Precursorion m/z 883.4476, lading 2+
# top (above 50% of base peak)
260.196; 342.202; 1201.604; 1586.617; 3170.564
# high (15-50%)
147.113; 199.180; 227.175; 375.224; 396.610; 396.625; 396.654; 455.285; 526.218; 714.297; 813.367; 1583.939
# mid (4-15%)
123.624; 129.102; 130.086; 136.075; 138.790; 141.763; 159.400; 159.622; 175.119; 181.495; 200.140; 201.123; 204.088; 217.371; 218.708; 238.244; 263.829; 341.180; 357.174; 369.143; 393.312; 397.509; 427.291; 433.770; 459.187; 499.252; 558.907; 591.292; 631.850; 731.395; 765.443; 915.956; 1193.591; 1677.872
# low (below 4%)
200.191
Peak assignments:
y1-18 129.102
y1-17 130.086
y1 147.113
a2 199.180
b2 227.175
y2 260.196
b3 342.202
internal-QEV 357.174
y3 375.224
a4 427.291
b4 455.285
internal-IQQE 499.252
y4 526.218
y6 714.297
y7 813.367
Best match: LIDIIQQEVSTC(triox)DLK (confidence 90%)
Monoisotopic mass: 1764.8815 Da | Share of listed intensity explained: 45% | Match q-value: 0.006 | Source protein: Small ribosomal subunit protein eS1 (G4M051) | Location: 169-183 | Order taken from the database: I5-E8, S10-T11

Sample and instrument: The sample was taken from Schistosoma mansoni. Recorded for this sample: material: esophageal fragment of adult worm; time: adult, 45 days after mouse infection. Proteins were digested with trypsin. The measurements were made on Q Exactive HF.